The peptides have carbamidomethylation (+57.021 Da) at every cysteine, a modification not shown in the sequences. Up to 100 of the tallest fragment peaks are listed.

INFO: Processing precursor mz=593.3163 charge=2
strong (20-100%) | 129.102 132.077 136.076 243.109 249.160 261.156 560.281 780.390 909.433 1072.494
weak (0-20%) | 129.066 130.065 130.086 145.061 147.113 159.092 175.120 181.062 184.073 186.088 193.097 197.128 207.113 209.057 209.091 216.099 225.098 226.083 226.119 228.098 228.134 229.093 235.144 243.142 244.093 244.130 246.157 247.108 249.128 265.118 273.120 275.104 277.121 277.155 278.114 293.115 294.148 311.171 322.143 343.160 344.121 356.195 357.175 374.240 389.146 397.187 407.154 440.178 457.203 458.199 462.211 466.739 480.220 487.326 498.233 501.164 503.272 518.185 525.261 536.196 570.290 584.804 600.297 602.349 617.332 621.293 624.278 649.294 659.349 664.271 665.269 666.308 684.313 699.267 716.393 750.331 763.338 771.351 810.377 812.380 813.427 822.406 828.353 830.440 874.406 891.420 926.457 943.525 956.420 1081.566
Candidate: NQINNDLINK
Match confidence: 0.99
Calculated mass: 1184.6149 Da | Precursor error: +2.6 ppm | Share of listed intensity explained: 27% | Cleavages seen: 8 of 9 | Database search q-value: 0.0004 | Observed mass: 1184.618 Da
Fragment assignments:
y1-H2O	129.102
y1-NH3	130.086
y1	147.113
b2-H2O	225.098
b2-NH3	226.083
b2	243.109
y2-NH3	244.130
y2	261.156
NDL internal	343.160
NND internal	344.121
b3	356.195
y3	374.240
INND internal	457.203
y4	487.326
precursor-NH3++	584.804
y5	602.349
y6	716.393
b7	812.380
y7	830.440
y8	943.525

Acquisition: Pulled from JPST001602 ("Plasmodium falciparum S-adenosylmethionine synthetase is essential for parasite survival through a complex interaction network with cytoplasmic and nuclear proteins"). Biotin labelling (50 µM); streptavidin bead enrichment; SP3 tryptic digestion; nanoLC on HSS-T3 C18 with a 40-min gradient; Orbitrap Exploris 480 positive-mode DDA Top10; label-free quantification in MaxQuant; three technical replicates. Sample details: organism: Plasmodium falciparum; strain: NF54; extract: streptavidin pull-down of biotinylated proteins; method: nanoLC-MS/MS Orbitrap Exploris 480 DDA positive mode. Proteolysis: trypsin. Peptides were fragmented with HCD.